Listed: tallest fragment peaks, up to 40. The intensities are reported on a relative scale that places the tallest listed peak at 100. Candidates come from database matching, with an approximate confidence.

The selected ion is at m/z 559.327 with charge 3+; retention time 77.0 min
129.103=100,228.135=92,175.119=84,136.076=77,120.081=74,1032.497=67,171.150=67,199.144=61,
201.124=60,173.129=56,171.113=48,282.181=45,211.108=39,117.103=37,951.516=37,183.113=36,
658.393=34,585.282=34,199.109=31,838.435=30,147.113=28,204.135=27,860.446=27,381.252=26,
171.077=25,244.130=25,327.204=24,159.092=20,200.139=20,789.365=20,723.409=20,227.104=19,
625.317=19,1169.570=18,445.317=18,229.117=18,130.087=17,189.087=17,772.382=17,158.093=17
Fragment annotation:
| m/z | ion |
|---|---|
| 147.11 | y1 |
| 204.14 | y2 |
| 445.32 | y4 |
| 723.41 | y6 |
| 838.44 | y7 |
| 951.52 | y8 |
| 228.14 | b2 |
| 327.20 | b3 |
| 129.10 | y1-18 |
| 130.09 | y1-17 |
| 211.11 | b2-17 |
| 200.14 | a2 |
| 136.08 | immonium Y |
Sequence: VQVVVTVLDYDKIGK (confidence 65%) / VQVVVTVLDYDKLGK (confidence 30%)
Leucine and isoleucine cannot be told apart here.
Measured neutral mass: 1674.959 Da

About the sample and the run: The sample was obtained from Felis catus. Sample conditions: material: brain tissue; health: healthy. Cleavage enzyme: trypsin. The mass spectrometer used was Q Exactive HF, with HCD as the fragmentation method.